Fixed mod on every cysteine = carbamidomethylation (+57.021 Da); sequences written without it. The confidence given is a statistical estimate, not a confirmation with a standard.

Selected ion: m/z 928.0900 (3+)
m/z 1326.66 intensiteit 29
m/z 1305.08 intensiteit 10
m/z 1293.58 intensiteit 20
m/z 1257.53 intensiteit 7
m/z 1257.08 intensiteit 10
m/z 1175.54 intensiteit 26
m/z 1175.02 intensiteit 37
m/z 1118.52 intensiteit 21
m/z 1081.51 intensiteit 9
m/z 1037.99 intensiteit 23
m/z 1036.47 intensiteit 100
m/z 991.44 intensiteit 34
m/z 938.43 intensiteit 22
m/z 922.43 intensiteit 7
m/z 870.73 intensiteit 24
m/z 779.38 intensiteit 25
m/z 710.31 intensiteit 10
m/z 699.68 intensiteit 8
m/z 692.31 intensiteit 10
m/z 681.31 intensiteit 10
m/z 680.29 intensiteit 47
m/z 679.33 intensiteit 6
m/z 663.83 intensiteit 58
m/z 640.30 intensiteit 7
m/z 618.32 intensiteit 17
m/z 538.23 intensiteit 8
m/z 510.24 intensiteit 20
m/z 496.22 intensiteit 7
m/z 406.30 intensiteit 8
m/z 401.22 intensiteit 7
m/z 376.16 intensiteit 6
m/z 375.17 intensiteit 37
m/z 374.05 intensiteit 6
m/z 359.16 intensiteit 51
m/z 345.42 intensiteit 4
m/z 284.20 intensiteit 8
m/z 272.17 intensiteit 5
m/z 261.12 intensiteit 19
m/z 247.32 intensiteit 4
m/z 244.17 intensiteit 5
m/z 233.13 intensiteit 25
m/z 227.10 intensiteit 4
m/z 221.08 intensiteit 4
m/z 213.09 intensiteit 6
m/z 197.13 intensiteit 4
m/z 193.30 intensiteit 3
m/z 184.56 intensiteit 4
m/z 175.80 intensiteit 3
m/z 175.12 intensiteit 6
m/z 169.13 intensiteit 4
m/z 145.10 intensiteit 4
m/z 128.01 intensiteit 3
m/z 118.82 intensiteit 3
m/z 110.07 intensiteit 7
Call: ATPYNYPVPVRDDGNMPDVPSHPQD picked at isotope +1
Match probability: 0.90
Molecular formula: C121H177N33O41S
Monoisotopic mass: 2780.2500 Da
Backbone bonds with an ion: 9 of 24
From protein: NADH dehydrogenase [ubiquinone] 1 alpha subcomplex subunit 3 (NDUFA3, O95167)
Position in protein: 48-72
Taxon: Homo sapiens
Measured neutral mass: 2781.248 Da (M+1 peak)
Identified fragments:
* 110.07 = immonium H
* 145.10 = a2
* 169.13 = PV-CO internal
* 197.13 = PV internal
* 213.09 = PD internal
* 233.13 = PY-CO internal
* 261.12 = PY internal
* 359.16 = y3
* 375.17 = PYN internal
* 496.22 = y4
* 538.23 = PYNY internal
* 640.30 = PVRDDG internal
* 680.29 = y6
* 692.31 = b6-H2O
* 710.31 = b6
* 779.38 = y7
* 938.43 = y17++
* 991.44 = y9
* 1036.47 = y19++
* 1175.02 = y21++
* 1305.08 = y23++

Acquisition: Species sampled: Homo sapiens. Fragmentation by HCD.